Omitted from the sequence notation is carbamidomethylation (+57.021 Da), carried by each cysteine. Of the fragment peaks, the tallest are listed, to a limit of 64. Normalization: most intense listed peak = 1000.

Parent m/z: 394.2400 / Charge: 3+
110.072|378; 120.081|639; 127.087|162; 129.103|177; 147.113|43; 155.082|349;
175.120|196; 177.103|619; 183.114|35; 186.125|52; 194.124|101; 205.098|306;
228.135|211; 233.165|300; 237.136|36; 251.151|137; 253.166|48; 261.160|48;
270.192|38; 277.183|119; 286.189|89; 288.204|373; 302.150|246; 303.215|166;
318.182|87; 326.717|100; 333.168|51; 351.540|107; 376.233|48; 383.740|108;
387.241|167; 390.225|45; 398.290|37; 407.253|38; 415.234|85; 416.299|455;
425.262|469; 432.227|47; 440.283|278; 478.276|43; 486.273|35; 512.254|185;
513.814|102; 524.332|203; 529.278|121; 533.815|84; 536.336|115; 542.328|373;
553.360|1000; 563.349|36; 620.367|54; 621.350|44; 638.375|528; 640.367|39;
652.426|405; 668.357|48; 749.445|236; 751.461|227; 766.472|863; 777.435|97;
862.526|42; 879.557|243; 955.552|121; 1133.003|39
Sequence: PGFINVHLRK [90%]
Modified residues: none
Chemical formula: C55H89N17O12
Error: +8.9 ppm
Explained intensity: 75%
Bond coverage: 9 of 9
Source protein: Arginine--tRNA ligase, cytoplasmic (RARS1, P54136)
Organism: Homo sapiens
Precursor neutral mass: 1179.698 Da
Residues the ladder does not order: none
Interpreted peaks:
H immonium 110.072
F immonium 120.081
a2 127.087
y1-H2O 129.103
y1 147.113
b2 155.082
GF-CO internal 177.103
GF internal 205.098
IN internal 228.135
FI-CO internal 233.165
VH internal 237.136
HL internal 251.151
FI internal 261.160
LR internal 270.192
y4++ 277.183
y2-NH3 286.189
b3 302.150
y2 303.215
GFI internal 318.182
y5++ 326.717
y6++ 383.740
a4 387.241
y3-H2O 398.290
HLR internal 407.253
b4 415.234
y3 416.299
GFIN internal 432.227
y7++ 440.283
b5-NH3 512.254
y8++ 513.814
b5 529.278
y9-NH3++ 533.815
y4-NH3 536.336
y9++ 542.328
y4 553.360
y5 652.426
y6-NH3 749.445
y6 766.472
y7-NH3 862.526
y7 879.557

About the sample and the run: Sample species: Homo sapiens. MS2 fragmentation method: HCD.